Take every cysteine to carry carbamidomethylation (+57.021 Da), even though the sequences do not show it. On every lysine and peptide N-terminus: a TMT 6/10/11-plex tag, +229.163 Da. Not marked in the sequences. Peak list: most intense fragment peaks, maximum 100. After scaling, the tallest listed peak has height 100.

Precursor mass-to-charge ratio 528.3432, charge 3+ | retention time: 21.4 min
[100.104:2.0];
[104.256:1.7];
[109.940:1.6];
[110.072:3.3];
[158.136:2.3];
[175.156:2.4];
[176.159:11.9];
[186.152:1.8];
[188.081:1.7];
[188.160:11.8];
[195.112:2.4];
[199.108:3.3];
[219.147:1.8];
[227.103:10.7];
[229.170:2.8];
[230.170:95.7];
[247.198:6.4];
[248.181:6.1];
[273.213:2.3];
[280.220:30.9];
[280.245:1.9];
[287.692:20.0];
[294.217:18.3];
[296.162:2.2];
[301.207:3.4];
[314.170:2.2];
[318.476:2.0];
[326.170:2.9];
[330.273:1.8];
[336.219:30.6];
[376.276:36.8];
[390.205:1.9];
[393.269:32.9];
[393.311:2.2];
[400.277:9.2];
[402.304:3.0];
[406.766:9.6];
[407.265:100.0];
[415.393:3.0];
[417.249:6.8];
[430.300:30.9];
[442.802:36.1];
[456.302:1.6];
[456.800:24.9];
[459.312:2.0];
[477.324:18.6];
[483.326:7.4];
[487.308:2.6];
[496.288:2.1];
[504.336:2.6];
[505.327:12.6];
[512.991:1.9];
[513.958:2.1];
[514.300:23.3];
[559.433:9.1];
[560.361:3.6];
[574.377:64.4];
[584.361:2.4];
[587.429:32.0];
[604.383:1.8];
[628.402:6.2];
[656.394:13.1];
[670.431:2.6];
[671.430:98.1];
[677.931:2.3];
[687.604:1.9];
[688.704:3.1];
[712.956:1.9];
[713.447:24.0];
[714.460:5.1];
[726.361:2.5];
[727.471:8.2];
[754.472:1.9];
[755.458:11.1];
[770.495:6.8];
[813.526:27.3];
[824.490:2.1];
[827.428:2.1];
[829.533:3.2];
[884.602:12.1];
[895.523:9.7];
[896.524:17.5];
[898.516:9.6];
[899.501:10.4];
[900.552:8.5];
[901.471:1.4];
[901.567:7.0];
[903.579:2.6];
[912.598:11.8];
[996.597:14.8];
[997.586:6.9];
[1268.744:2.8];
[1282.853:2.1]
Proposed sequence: KPEVPPTK
Reliability: 99%
Modifications: only the fixed ones
Elemental formula: C65[13C]12H130N13[15N]3O18
Intensity explained: 59%
From protein: Titin (TTN, Q8WZ42)
Residues the ladder does not order: P2-E3
Ions assigned: int. PP (195.112), int. PT (199.108), int. PE (227.103), intact tag (230.170), y3^2+ (287.692), b1^2+ (294.217), int. PPT (296.162), int. PEV (326.170), y4^2+ (336.219), y1 (376.276), b3^2+ (407.265), b4^2+ (456.800), y2-H2O (459.312), y2 (477.324), b5^2+ (505.327), a1 (559.433), y3 (574.377), b1 (587.429), b7^2+ (604.383), y4 (671.430), y5 (770.495), b3 (813.526), a4 (884.602), b4 (912.598), y7 (996.597)

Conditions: Sample: Homo sapiens. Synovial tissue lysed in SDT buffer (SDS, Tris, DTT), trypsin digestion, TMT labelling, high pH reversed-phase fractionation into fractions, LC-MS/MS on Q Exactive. Sample details: run type: fraction series; material: synovial tissue; mixed groups: rheumatoid arthritis pools and osteoarthritis pools; extract: high pH reversed-phase peptide fraction. Proteolysis: trypsin. Peptides were fragmented with HCD and the spectra were recorded on Q Exactive.